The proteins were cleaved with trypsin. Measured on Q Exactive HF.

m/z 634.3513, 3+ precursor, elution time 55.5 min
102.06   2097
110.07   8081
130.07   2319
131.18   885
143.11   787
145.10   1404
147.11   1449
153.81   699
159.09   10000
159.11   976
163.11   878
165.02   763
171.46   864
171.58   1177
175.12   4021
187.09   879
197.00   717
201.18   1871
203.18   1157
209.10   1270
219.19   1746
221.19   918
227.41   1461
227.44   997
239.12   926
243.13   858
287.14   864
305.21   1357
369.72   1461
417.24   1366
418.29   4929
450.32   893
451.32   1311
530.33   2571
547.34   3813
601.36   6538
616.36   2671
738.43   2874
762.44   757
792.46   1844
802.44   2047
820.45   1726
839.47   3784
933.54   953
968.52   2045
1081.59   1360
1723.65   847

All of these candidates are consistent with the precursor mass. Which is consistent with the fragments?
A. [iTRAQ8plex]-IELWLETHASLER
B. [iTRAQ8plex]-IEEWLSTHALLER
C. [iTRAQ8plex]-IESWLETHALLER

C, peptide [iTRAQ8plex]-IESWLETHALLER.

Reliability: very high
Explained peaks: 175.12 y1 | 417.24 y3 | 530.33 y4 | 601.36 y5 | 738.43 y6 | 369.72 y6++ | 839.47 y7 | 968.52 y8 | 1081.59 y9 | 418.29 b1 | 547.34 b2 | 820.45 b4 | 933.54 b5 | 287.14 y2-NH3 | 616.36 b3-H2O | 802.44 b4-H2O | 792.46 a4 | 209.10 internal HA | 239.12 internal TH | 243.13 internal LE | 102.06 immonium E | 110.07 immonium H | 159.09 immonium W